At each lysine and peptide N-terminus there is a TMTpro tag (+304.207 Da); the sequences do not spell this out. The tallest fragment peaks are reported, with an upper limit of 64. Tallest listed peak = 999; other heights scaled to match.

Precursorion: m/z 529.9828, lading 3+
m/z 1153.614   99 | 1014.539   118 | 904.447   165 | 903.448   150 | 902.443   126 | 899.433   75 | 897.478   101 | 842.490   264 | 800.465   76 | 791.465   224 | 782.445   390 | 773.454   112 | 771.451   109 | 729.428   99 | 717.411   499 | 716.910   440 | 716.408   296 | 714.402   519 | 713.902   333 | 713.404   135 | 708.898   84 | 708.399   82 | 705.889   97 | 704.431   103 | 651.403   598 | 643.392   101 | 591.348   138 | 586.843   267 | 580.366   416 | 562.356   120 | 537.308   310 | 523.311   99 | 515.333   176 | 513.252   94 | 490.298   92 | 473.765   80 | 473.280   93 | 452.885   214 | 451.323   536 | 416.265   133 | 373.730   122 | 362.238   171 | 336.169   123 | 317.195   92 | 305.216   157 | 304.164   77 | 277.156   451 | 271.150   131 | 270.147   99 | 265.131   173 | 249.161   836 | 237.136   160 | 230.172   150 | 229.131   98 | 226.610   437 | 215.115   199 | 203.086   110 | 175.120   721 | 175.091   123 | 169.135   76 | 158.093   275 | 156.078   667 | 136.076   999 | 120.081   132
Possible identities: {"LRGDAQQVVAAR": "99%"}
Calculated mass: 1586.9177 Da | Error: +5.6 ppm | Share of listed intensity explained: 22% | Source protein: Kinase (Itpkb, B2RXC2) | Organism: Mus musculus | Observed mass: 1586.927 Da | Residues whose order the peaks leave open: L1-R2, G3-D4
What each peak is:
m/z 158.09: y1-NH3
m/z 175.12: y1
m/z 229.13: y2-NH3
m/z 305.22: tag ion
m/z 317.20: y3
m/z 373.73: b4²⁺
m/z 416.27: y4
m/z 473.28: b6²⁺
m/z 515.33: y5
m/z 537.31: b7²⁺
m/z 586.84: b8²⁺
m/z 643.39: y6
m/z 729.43: b4-NH3
m/z 771.45: y7
m/z 800.47: b5-NH3
m/z 842.49: y8
m/z 1014.54: y10
m/z 1153.61: y11-NH3

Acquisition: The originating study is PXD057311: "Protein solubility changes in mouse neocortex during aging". The material is from Mus musculus. Conditions of this sample: run type: fraction series; material: neocortex; fraction: basic pH fraction 64. Digestion: trypsin. The mass spectrometer used was Orbitrap Exploris 480, with HCD as the fragmentation method.